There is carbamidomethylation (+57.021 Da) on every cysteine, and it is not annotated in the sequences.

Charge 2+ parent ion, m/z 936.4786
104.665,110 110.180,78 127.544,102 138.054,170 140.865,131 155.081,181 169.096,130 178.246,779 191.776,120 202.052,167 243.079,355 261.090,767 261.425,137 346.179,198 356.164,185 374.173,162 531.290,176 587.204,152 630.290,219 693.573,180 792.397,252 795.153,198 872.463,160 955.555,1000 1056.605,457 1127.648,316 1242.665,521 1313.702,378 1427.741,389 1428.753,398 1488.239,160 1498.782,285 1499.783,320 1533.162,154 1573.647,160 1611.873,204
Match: (ac)-AM(ox)IANADATPLTLLNER
Confidence: moderate, 75%
Annotation: b2-H2O = 243.079, b2 = 261.090, a3 = 346.179, b3-H2O = 356.164, b3 = 374.173, y4 = 531.290, b6 = 630.290, y8 = 955.555, y9 = 1056.605, y10 = 1127.648, y11 = 1242.665, y12 = 1313.702, y13 = 1427.741, y13 13C = 1428.753, y14 = 1498.782, y14 13C = 1499.783, y15 = 1611.873

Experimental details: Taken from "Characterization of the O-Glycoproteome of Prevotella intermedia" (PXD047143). The analysed material came from Prevotella intermedia ATCC 25611 = DSM 20706. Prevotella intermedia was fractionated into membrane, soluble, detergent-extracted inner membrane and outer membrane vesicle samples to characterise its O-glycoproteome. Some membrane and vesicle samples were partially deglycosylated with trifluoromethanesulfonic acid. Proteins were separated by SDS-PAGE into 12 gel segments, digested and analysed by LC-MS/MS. Recorded for this sample: strain: ATCC 25611. Digestion protease: trypsin. The instrument used was Orbitrap Fusion Lumos.